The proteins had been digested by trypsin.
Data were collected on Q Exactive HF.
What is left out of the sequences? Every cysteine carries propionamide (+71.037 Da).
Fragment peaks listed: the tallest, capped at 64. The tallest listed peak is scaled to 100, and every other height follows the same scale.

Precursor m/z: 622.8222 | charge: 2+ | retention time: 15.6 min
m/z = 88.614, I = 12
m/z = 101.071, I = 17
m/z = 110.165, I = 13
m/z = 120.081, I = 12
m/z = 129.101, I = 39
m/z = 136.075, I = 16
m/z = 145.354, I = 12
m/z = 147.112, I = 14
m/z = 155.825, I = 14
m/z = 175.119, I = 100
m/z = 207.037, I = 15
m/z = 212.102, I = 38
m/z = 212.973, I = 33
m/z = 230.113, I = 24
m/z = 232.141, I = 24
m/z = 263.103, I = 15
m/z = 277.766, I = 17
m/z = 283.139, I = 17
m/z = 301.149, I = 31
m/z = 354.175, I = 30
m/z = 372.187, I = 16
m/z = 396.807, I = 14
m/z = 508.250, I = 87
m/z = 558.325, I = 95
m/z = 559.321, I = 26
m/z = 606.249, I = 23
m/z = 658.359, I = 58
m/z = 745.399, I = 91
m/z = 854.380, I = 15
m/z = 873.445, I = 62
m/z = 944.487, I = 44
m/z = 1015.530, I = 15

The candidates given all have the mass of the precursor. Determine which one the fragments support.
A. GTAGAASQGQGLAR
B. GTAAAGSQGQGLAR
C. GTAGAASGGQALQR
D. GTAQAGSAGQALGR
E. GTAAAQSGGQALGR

E.

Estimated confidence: 0.99
Assignments: 101.07 [Q immonium]; 175.12 [y1]; 212.10 [b3-H2O]; 230.11 [b3]; 232.14 [y2]; 283.14 [b4-H2O]; 301.15 [b4]; 354.18 [b5-H2O]; 372.19 [b5]; 658.36 [y7]; 745.40 [y8]; 873.45 [y9]; 944.49 [y10]; 1015.53 [y11]